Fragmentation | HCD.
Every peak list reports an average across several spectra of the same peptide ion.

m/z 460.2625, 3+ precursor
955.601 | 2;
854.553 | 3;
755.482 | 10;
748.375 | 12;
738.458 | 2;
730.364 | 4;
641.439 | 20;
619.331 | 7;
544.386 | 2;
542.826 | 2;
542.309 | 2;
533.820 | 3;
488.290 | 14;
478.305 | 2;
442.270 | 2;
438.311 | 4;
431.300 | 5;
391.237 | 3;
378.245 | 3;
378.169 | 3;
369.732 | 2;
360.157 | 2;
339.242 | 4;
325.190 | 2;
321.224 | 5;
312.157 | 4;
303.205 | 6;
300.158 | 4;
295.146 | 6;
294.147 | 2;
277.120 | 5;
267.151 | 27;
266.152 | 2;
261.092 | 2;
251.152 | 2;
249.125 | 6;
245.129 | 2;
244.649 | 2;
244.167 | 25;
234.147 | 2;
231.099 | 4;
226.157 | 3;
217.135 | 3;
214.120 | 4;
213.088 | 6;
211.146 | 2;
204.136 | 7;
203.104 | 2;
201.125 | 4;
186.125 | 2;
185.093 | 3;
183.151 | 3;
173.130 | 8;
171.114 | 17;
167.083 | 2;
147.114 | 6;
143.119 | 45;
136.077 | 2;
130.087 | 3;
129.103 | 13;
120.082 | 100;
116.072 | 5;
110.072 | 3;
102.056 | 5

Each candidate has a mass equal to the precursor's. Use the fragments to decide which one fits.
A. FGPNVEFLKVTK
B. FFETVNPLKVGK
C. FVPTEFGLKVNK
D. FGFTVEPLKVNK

B, FFETVNPLKVGK. b and y ion matches: 1 for A, 14 for B, 1 for C and 1 for D.

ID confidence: 99%
Peak identities:
102.056 E immonium
120.082 F immonium
129.103 y1-H2O
130.087 y1-NH3
147.114 y1
173.130 int TV-CO
183.151 int PL-CO
186.125 y2-H2O
201.125 int TV
203.104 int ET-CO
204.136 y2
211.146 int PL
213.088 int ET-H2O
214.120 int VN
231.099 int ET
249.125 int FE-CO
267.151 a2
277.120 int FE
295.146 b2
303.205 y3
321.224 y6^2
325.190 int NPL
339.242 int PLK
360.157 int FET-H2O
369.732 y7-NH3^2
378.169 int FET
378.245 y7^2
431.300 y4
438.311 int PLKV
478.305 y9^2
533.820 y10-H2O^2
542.826 y10^2
544.386 y5
641.439 y6
738.458 y7-NH3
755.482 y7
854.553 y8
955.601 y9